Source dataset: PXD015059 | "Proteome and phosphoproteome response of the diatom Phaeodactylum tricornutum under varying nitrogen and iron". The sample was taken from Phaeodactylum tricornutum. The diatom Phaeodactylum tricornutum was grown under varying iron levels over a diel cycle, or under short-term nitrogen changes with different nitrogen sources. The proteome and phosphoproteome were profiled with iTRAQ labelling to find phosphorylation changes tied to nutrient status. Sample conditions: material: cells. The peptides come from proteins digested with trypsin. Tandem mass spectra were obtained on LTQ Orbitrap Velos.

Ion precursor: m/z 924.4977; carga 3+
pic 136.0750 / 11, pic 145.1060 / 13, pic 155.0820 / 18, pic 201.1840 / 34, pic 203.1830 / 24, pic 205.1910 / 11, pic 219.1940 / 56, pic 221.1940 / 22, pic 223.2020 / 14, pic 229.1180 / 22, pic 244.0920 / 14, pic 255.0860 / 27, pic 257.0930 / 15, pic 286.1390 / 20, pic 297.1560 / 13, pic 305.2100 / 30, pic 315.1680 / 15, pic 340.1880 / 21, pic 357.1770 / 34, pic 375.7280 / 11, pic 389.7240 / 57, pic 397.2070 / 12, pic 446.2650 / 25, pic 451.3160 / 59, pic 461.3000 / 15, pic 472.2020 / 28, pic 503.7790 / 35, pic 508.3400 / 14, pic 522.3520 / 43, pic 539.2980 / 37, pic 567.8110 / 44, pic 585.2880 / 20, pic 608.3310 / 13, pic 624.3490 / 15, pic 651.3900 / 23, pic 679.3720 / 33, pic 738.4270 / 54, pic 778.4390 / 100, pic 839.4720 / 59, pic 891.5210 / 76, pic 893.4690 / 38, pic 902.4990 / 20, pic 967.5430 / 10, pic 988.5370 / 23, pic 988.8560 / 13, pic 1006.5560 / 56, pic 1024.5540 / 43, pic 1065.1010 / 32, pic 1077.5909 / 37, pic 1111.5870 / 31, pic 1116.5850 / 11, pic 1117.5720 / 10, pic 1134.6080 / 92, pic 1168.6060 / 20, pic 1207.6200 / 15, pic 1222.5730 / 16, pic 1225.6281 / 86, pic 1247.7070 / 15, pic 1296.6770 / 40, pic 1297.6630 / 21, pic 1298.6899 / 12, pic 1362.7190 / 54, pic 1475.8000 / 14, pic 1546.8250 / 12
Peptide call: [+304.2054]-GVM[+15.9949]AVIDAGIDLAGGSGQTSEAK[+304.2054]
ID confidence: 0.99
Mods: an iTRAQ 8-plex tag on the N-terminus, oxidation on M3 and an iTRAQ 8-plex tag on K23; Formula: C103[13C]14H199N31[15N]2O41S; Source protein: Uncharacterized protein (PHATRDRAFT_49015, B7G975); Order not fixed by the main ion series: G1-V2
Fragment ions: {"y(1)": 451.3160, "y(2)": 522.3520, "y(3)": 651.3900, "y(4)": 738.4270, "y(5)": 839.4720, "y(6)": 967.5430, "y(7)": 1024.5540, "y(8)": 1111.5870, "y(9)": 1168.6060, "y(10)": 1225.6281, "y(11)": 1296.6770, "b(2)": 461.3000, "b(3)": 608.3310, "b(4)": 679.3720, "b(5)": 778.4390, "b(6)": 891.5210, "b(7)": 1006.5560, "b(8)": 1077.5909, "b(9)": 1134.6080, "b(10)": 1247.7070, "b(11)": 1362.7190, "b(12)": 1475.8000, "b(13)": 1546.8250, "y(7)-H2O^2": 503.7790, "y(10)-H2O": 1207.6200, "b(7)-H2O": 988.5370, "b(9)-H2O": 1116.5850, "int ID": 229.1180, "int DAG": 244.0920, "int GID": 286.1390, "int IDAG": 357.1770, "intact tag": 305.2100}